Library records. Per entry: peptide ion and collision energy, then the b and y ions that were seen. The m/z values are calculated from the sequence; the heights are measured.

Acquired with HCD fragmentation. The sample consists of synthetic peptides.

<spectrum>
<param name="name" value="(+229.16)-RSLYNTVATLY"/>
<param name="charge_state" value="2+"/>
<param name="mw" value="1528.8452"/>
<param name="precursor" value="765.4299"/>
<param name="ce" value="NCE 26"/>
<msms>
<ion mz="182.0812" intensity="30" assignment="y1+"/>
<ion mz="295.1652" intensity="100" assignment="y2+"/>
<ion mz="396.2129" intensity="20" assignment="y3+"/>
<ion mz="467.2500" intensity="20" assignment="y4+"/>
<ion mz="482.7743" intensity="60" assignment="b6++"/>
<ion mz="532.3085" intensity="180" assignment="b7++"/>
<ion mz="567.8271" intensity="380" assignment="b8++"/>
<ion mz="586.3874" intensity="10" assignment="b3+"/>
<ion mz="618.3509" intensity="999" assignment="b9++"/>
<ion mz="674.8929" intensity="659" assignment="b10++"/>
<ion mz="749.4507" intensity="20" assignment="b4+"/>
<ion mz="863.4937" intensity="20" assignment="b5+"/>
<ion mz="964.5413" intensity="20" assignment="b6+"/>
<ion mz="1063.6097" intensity="80" assignment="b7+"/>
<ion mz="1134.6469" intensity="110" assignment="b8+"/>
<ion mz="1235.6946" intensity="100" assignment="b9+"/>
<ion mz="1348.7786" intensity="20" assignment="b10+"/>
</msms>
</spectrum>

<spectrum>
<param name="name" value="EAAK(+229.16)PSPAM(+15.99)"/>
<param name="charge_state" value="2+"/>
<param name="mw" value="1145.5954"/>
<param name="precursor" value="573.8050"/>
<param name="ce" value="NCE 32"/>
<msms>
<ion mz="166.0532" intensity="589" assignment="y1+"/>
<ion mz="237.0903" intensity="120" assignment="y2+"/>
<ion mz="334.1431" intensity="889" assignment="y3+"/>
<ion mz="363.7210" intensity="100" assignment="b5++"/>
<ion mz="421.1751" intensity="90" assignment="y4+"/>
<ion mz="438.2466" intensity="100" assignment="y6++"/>
<ion mz="491.2820" intensity="90" assignment="b8++"/>
<ion mz="518.2279" intensity="440" assignment="y5+"/>
<ion mz="629.3820" intensity="999" assignment="b4+"/>
<ion mz="813.4668" intensity="579" assignment="b6+"/>
<ion mz="981.5566" intensity="210" assignment="b8+"/>
</msms>
</spectrum>

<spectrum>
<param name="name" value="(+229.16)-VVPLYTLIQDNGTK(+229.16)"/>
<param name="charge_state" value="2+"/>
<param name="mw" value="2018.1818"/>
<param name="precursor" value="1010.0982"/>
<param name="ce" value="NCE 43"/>
<msms>
<ion mz="329.2386" intensity="999" assignment="b1+"/>
<ion mz="376.2757" intensity="140" assignment="y1+"/>
<ion mz="428.3070" intensity="490" assignment="b2+"/>
<ion mz="477.3234" intensity="60" assignment="y2+"/>
<ion mz="525.3598" intensity="30" assignment="b3+"/>
<ion mz="534.3448" intensity="90" assignment="y3+"/>
<ion mz="638.4438" intensity="90" assignment="b4+"/>
<ion mz="648.3878" intensity="160" assignment="y4+"/>
<ion mz="763.4147" intensity="60" assignment="y5+"/>
<ion mz="801.5072" intensity="40" assignment="b5+"/>
<ion mz="891.4733" intensity="60" assignment="y6+"/>
<ion mz="902.5549" intensity="40" assignment="b6+"/>
<ion mz="1004.5574" intensity="40" assignment="y7+"/>
<ion mz="1015.6389" intensity="20" assignment="b7+"/>
<ion mz="1117.6415" intensity="20" assignment="y8+"/>
<ion mz="1218.6891" intensity="20" assignment="y9+"/>
</msms>
</spectrum>

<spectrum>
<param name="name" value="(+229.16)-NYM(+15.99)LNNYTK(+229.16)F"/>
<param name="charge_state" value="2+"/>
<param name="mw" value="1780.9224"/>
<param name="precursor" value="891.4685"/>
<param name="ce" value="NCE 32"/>
<msms>
<ion mz="344.2131" intensity="999" assignment="b1+"/>
<ion mz="507.2765" intensity="759" assignment="b2+"/>
<ion mz="508.2741" intensity="160" assignment="y6++"/>
<ion mz="523.3442" intensity="619" assignment="y2+"/>
<ion mz="624.3918" intensity="659" assignment="y3+"/>
<ion mz="654.3119" intensity="320" assignment="b3+"/>
<ion mz="767.3959" intensity="110" assignment="b4+"/>
<ion mz="787.4551" intensity="490" assignment="y4+"/>
<ion mz="808.9290" intensity="210" assignment="b9++"/>
<ion mz="881.4388" intensity="130" assignment="b5+"/>
<ion mz="901.4981" intensity="509" assignment="y5+"/>
<ion mz="995.4818" intensity="120" assignment="b6+"/>
<ion mz="1015.5410" intensity="599" assignment="y6+"/>
<ion mz="1128.6251" intensity="430" assignment="y7+"/>
<ion mz="1158.5452" intensity="100" assignment="b7+"/>
<ion mz="1259.5928" intensity="80" assignment="b8+"/>
<ion mz="1275.6605" intensity="60" assignment="y8+"/>
</msms>
</spectrum>

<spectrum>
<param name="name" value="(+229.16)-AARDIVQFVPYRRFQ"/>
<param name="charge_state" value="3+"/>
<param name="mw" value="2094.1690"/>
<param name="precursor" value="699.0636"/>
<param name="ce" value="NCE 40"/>
<msms>
<ion mz="147.0764" intensity="734" assignment="y1+"/>
<ion mz="264.6764" intensity="143" assignment="b3++"/>
<ion mz="294.1448" intensity="102" assignment="y2+"/>
<ion mz="301.2073" intensity="214" assignment="b1+"/>
<ion mz="322.1899" intensity="795" assignment="b4++"/>
<ion mz="372.2444" intensity="122" assignment="b2+"/>
<ion mz="378.7319" intensity="122" assignment="b5++"/>
<ion mz="428.2661" intensity="214" assignment="b6++"/>
<ion mz="433.7352" intensity="102" assignment="y6++"/>
<ion mz="450.2459" intensity="224" assignment="y3+"/>
<ion mz="492.2954" intensity="999" assignment="b7++"/>
<ion mz="528.3455" intensity="71" assignment="b3+"/>
<ion mz="565.8296" intensity="887" assignment="b8++"/>
<ion mz="615.3638" intensity="560" assignment="b9++"/>
<ion mz="643.3725" intensity="163" assignment="b4+"/>
<ion mz="726.9092" intensity="214" assignment="y11++"/>
<ion mz="823.4724" intensity="122" assignment="b12++"/>
<ion mz="855.5250" intensity="122" assignment="b6+"/>
<ion mz="866.4631" intensity="367" assignment="y6+"/>
<ion mz="897.9918" intensity="112" assignment="y14++"/>
<ion mz="983.5836" intensity="173" assignment="b7+"/>
<ion mz="1112.6000" intensity="82" assignment="y8+"/>
<ion mz="1130.6520" intensity="122" assignment="b8+"/>
<ion mz="1240.6586" intensity="143" assignment="y9+"/>
</msms>
</spectrum>

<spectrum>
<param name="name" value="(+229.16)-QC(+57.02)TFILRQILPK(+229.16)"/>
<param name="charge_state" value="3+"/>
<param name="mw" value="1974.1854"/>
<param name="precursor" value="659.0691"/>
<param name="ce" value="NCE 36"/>
<msms>
<ion mz="120.0811" intensity="110" assignment="immonium F"/>
<ion mz="237.1679" intensity="70" assignment="y2++"/>
<ion mz="358.2288" intensity="130" assignment="b1+"/>
<ion mz="376.2757" intensity="310" assignment="y1+"/>
<ion mz="473.3285" intensity="999" assignment="y2+"/>
<ion mz="492.3318" intensity="60" assignment="y6++"/>
<ion mz="518.2595" intensity="60" assignment="b2+"/>
<ion mz="548.8738" intensity="20" assignment="y7++"/>
<ion mz="574.8260" intensity="260" assignment="b7++"/>
<ion mz="586.4125" intensity="240" assignment="y3+"/>
<ion mz="619.3071" intensity="100" assignment="b3+"/>
<ion mz="638.8553" intensity="120" assignment="b8++"/>
<ion mz="678.9501" intensity="30" assignment="y9++"/>
<ion mz="695.3973" intensity="160" assignment="b9++"/>
<ion mz="699.4966" intensity="100" assignment="y4+"/>
<ion mz="729.4739" intensity="60" assignment="y10++"/>
<ion mz="751.9394" intensity="250" assignment="b10++"/>
<ion mz="766.3755" intensity="250" assignment="b4+"/>
<ion mz="809.4893" intensity="360" assignment="y11++"/>
<ion mz="827.5552" intensity="120" assignment="y5+"/>
<ion mz="879.4596" intensity="320" assignment="b5+"/>
<ion mz="992.5436" intensity="140" assignment="b6+"/>
<ion mz="1389.7874" intensity="30" assignment="b9+"/>
<ion mz="1502.8715" intensity="100" assignment="b10+"/>
</msms>
</spectrum>